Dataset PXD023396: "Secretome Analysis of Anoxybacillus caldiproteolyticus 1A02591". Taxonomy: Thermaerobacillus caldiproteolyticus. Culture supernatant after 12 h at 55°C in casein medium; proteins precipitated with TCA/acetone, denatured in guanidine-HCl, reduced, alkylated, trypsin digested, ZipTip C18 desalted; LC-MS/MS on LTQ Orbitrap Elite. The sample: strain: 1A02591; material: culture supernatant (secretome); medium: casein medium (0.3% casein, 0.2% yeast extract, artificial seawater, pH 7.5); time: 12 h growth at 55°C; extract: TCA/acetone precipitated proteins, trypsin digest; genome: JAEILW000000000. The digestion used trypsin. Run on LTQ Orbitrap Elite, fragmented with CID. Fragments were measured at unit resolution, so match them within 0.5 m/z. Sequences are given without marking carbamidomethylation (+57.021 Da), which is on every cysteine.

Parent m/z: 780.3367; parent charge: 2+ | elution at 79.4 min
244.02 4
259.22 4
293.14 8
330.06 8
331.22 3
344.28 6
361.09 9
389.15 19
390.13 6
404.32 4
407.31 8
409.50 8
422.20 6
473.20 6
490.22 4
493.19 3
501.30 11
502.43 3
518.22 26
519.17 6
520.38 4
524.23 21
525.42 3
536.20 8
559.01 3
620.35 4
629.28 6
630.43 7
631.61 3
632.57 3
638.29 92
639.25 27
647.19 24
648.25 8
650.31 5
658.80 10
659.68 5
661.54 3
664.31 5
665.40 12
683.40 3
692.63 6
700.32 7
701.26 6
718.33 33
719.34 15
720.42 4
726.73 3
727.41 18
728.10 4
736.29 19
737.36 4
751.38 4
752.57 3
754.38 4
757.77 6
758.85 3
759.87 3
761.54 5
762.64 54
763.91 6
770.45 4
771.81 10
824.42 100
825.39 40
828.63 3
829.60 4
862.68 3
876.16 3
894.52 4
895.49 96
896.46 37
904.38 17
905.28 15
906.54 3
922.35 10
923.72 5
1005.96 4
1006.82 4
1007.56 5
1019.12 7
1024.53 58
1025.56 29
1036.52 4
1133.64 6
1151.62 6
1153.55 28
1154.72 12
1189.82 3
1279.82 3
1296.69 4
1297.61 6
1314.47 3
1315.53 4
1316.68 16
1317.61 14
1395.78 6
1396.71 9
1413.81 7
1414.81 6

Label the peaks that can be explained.
389.15 b3-H2O; 407.31 b3; 518.22 b4-H2O; 524.23 y4; 525.42 y4 isotope; 536.20 b4; 620.35 y5-H2O; 638.29 y5; 639.25 y5 isotope; 647.19 b5-H2O; 658.80 y10++; 665.40 b5; 718.33 b6-H2O; 719.34 b6-H2O isotope; 736.29 b6; 737.36 b6 isotope; 824.42 y6; 825.39 y6 isotope; 895.49 y7; 896.46 y7 isotope; 904.38 b7-H2O; 922.35 b7; 1007.56 y8-NH3; 1024.53 y8; 1025.56 y8 isotope; 1036.52 b8; 1153.55 y9; 1154.72 y9 isotope; 1314.47 b10; 1316.68 y10; 1317.61 y10 isotope

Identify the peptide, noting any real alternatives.
1) ENYEEAWNDYVK, probability 99%